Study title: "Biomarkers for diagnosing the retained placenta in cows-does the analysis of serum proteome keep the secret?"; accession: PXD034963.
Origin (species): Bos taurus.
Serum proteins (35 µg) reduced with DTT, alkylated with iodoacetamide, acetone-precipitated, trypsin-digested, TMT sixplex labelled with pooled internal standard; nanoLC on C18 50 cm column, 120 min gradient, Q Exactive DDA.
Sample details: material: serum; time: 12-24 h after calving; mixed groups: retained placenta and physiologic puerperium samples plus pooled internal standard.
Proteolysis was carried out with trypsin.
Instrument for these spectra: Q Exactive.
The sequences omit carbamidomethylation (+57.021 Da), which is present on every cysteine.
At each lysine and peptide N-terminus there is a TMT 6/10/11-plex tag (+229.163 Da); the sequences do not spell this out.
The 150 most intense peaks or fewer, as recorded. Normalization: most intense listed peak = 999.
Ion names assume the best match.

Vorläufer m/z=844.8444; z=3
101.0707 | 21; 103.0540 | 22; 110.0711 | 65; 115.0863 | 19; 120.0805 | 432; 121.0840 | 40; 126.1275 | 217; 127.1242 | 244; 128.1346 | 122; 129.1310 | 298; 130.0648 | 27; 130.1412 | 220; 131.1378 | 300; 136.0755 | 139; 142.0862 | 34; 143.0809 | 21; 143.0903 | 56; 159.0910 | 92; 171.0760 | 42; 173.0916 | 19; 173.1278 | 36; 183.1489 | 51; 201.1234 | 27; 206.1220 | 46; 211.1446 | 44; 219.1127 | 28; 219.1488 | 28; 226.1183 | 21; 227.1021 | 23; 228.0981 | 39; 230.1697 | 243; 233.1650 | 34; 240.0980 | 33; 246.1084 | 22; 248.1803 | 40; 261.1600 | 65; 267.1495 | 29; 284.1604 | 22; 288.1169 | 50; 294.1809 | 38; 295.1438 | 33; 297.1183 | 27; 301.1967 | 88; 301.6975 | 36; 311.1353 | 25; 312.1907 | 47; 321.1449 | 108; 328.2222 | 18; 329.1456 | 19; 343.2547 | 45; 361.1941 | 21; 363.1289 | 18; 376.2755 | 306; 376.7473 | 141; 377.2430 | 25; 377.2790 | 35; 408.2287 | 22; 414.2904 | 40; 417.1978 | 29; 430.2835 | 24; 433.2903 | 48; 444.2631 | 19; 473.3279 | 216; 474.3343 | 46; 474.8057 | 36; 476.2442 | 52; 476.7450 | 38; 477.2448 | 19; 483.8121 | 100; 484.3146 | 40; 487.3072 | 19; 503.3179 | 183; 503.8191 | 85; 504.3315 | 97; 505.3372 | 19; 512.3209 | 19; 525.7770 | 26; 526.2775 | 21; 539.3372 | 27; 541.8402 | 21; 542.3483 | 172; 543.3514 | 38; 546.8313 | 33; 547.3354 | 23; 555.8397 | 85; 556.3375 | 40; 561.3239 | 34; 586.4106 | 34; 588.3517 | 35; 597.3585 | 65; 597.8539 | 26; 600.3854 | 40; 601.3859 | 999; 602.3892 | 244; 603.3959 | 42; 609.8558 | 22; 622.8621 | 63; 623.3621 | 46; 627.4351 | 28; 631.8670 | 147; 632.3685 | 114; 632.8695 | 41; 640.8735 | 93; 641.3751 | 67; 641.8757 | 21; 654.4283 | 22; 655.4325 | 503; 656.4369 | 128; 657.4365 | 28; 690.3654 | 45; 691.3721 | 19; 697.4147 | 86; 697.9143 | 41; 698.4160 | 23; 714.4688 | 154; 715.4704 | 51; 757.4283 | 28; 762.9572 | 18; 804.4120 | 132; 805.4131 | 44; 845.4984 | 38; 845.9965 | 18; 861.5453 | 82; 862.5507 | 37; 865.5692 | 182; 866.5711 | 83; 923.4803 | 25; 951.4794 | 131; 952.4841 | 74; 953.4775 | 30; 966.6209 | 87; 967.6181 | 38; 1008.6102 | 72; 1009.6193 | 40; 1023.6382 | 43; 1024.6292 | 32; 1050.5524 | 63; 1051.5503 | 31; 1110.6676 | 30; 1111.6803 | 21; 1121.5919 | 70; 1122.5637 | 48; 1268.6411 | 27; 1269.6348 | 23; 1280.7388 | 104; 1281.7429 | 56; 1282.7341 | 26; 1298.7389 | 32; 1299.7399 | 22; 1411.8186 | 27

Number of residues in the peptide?
Its length is 19 residues.

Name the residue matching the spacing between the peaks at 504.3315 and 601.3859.
Observed difference: 97.0544. Matching residue: proline (P). Residue mass: 97.0528.

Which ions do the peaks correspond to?
y(1) = 376.2755 | y(2) = 504.3315 | y(3) = 601.3859 | y(3)^2 = 301.1967 | y(4) = 714.4688 | y(5) = 861.5453 | y(6) = 1008.6102 | b(1) = 343.2547 | b(2) = 414.2904 | b(3) = 542.3483 | b(4) = 655.4325 | b(6) = 865.5692 | b(7) = 966.6209 | b(8) = 1023.6382 | b(9) = 1110.6676 | b(11) = 1298.7389 | y(2)-17 = 487.3072 | b(11)-18 = 1280.7388 | a(4) = 627.4351 | internal-SI-28 = 173.1278 | internal-LP-28 = 183.1489 | internal-SI = 201.1234 | internal-LP = 211.1446 | internal-PQ = 226.1183 | internal-TGS-18 = 228.0981 | internal-IF-28 = 233.1650 | internal-TGS = 246.1084 | internal-IF = 261.1600 | internal-FF-28 = 267.1495 | internal-PLT-18 = 294.1809 | internal-FF = 295.1438 | internal-PLT = 312.1907 | internal-IFF = 408.2287 | Q immonium = 101.0707 | F immonium = 120.0805 | whole tag = 230.1697 | reporter ion = 126.1275 | reporter ion = 127.1242 | reporter ion = 128.1346 | reporter ion = 129.1310 | reporter ion = 130.1412 | reporter ion = 131.1378 | F immonium 13C = 121.0840 | y(3)^2 13C = 301.6975 | y(1) 13C = 377.2790 | y(2) 13C = 505.3372 | b(3) 13C = 543.3514 | y(3) 13C = 602.3892 | y(3) 13C2 = 603.3959 | b(4) 13C = 656.4369 | b(4) 13C2 = 657.4365 | y(4) 13C = 715.4704 | y(5) 13C = 862.5507 | b(6) 13C = 866.5711 | b(7) 13C = 967.6181 | y(6) 13C = 1009.6193 | b(9) 13C = 1111.6803 | b(11)-18 13C = 1281.7429 | b(11) 13C = 1299.7399

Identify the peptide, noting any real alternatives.
IAQLPLTGSTSIIFFLPQK (99%)

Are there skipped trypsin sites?
No missed cleavages.

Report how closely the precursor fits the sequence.
The m/z should be 844.8450 in theory, so the error is -0.8 ppm.

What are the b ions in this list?
b1, b2, b3, b4, b6, b7, b8, b9 and b11.